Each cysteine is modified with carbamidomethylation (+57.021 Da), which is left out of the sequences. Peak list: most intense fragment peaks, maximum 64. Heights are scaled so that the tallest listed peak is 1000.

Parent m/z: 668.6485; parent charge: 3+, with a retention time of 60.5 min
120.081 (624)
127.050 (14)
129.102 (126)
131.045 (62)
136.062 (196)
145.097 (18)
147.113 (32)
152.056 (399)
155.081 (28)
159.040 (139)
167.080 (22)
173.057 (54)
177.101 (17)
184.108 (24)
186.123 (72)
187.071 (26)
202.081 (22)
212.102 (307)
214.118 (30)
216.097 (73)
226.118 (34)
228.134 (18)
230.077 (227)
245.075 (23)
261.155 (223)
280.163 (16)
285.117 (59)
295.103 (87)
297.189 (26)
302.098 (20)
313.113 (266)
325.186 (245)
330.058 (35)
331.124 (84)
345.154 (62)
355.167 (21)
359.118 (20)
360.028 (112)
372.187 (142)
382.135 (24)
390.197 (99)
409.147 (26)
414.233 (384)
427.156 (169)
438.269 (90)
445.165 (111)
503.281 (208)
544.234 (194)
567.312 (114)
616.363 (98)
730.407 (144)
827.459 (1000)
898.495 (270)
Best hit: [Carbamyl]-DATNVGDEGGFAPNILENK
Certainty: 90%
Elemental formula: C84H130N24O33
Calculated mass: 2002.9232 Da
Error: +0.2 ppm
Backbone bonds with an ion: 13 of 18
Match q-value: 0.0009
Organism: Homo sapiens
Measured neutral mass: 2002.924 Da
Fragment annotation:
120.081	imm F
129.102	y1-18
131.045	a1
147.113	y1
159.040	b1
173.057	internal-GD
184.108	internal-PN-28
186.123	internal-NV-28
187.071	internal-EG
202.081	a2
212.102	internal-PN
214.118	internal-NV
216.097	internal-TN
228.134	internal-NI
230.077	b2
245.075	internal-DE
261.155	y2
302.098	internal-GDE
313.113	b3-18
325.186	internal-PNI
331.124	b3
359.118	internal-GDEG
372.187	y3-18
390.197	y3
414.233	y7^2+
427.156	b4-18
438.269	internal-PNIL
445.165	b4
503.281	y4
544.234	b5
567.312	internal-PNILE
616.363	y5
730.407	y6
827.459	y7
898.495	y8

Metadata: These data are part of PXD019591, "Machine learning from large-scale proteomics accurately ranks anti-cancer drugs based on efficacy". The material is from Homo sapiens. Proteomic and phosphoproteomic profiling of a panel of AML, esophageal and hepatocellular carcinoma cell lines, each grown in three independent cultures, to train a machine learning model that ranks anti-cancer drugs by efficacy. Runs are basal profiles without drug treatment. Conditions of this sample: material: cancer cell line. Digested with trypsin. Note that the instrument was Q Exactive Plus.